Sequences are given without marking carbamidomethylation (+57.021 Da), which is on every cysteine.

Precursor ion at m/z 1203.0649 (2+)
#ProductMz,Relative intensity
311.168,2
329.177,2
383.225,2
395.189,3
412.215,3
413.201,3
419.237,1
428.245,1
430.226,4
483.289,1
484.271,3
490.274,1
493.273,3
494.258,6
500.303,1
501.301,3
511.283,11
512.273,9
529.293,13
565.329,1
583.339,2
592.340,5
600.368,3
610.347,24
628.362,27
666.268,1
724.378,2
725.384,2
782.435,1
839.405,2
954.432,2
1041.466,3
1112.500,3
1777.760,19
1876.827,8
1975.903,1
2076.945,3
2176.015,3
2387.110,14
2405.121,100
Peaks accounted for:
419.237: y3 +MIR
490.274: y4 +A
724.378: y6 +SF
839.405: y7 +D
954.432: y8 +D
1041.466: y9 +S
1112.500: y10 +A
1777.760: y16
1876.827: y17 +V
1975.903: y18 +V
2076.945: y19 +T
2176.015: y20 +V
329.177: b3 +QTV
430.226: b4 +T
529.293: b5 +V
628.362: b6 +V
782.435: b8 +PG
311.168: b3-H2O
412.215: b4-H2O
413.201: b4-NH3
511.283: b5-H2O
512.273: b5-NH3
610.347: b6-H2O
501.301: a5
600.368: a6
2405.121: parent
666.268: internal-PGGCFF
Peptide call: QTVTVVPGGCFFASDDSFAMIR [99%]
Modifications: only the fixed ones
Molecular formula: C106H161N27O33S2
Backbone bonds with an ion: 13 of 21

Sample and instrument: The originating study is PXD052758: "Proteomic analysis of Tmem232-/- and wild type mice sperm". The material is from Mus musculus. Conditions of this sample: material: sperm from caudal epididymis; time: 8 weeks old; multiplexed genotypes: Tmem232 knockout and wild type. The digestion used trypsin. MS used: timsTOF Pro. Note that fragments of known charge are reported as if singly charged.